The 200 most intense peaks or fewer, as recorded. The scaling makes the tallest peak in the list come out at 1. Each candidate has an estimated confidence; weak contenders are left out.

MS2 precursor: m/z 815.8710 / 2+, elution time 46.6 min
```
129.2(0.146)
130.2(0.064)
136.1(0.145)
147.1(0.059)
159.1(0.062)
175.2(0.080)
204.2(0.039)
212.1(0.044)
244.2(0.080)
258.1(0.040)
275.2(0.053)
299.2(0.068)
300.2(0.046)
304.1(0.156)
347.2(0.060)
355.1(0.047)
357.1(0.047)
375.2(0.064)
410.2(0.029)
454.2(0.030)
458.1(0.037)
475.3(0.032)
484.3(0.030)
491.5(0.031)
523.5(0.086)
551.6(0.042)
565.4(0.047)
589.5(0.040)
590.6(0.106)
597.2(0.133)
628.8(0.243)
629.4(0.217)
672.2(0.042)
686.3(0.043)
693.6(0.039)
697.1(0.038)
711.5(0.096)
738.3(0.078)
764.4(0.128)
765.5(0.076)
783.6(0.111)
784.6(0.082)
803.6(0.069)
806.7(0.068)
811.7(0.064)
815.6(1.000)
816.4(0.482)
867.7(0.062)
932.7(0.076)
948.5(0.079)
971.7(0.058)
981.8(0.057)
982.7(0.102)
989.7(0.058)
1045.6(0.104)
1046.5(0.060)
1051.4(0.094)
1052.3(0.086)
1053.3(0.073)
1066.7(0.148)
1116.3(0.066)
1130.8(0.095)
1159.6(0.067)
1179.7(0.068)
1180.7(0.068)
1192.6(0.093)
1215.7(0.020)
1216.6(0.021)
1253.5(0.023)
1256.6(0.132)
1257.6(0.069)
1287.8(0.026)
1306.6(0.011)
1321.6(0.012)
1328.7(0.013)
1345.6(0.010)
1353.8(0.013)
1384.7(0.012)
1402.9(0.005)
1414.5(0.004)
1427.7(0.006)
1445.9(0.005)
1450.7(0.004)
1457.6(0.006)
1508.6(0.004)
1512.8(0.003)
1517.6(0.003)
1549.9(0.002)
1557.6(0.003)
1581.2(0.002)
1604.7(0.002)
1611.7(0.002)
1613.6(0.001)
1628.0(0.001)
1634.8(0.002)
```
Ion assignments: 147.1: y1 | 204.2: y2 | 275.2: y3 | 764.4: y7 | 948.5: y9 | 1045.6: y10 | 523.5: y10++ | 1159.6: y12 | 1256.6: y13 | 628.8: y13++ | 1384.7: y15 | 304.1: b3 | 375.2: b4 | 1427.7: b15 | 129.2: y1-H2O | 258.1: y3-NH3 | 357.1: b4-H2O | 454.2: b5-H2O | 347.2: a4 | 1328.7: a14 | 159.1: Imm-W | 765.5: y7 isotope | 1046.5: y10 isotope
Ranking:
#1 MDGAPGGPPSWGM(+15.99)VAGK, 0.99
Chemical formula: C70H107N19O22S2
Precursor error: -0.3 ppm
Explained intensity: 26%
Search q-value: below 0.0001
Organism: Mus musculus
Neutral mass: 1629.727 Da

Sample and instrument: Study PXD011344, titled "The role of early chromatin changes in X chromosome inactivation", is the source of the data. This one is from Mus musculus. Digestion of the proteins employed trypsin. MS2 spectra: HCD, acquired on Orbitrap Fusion. Fragment m/z values are accurate only to about 0.5.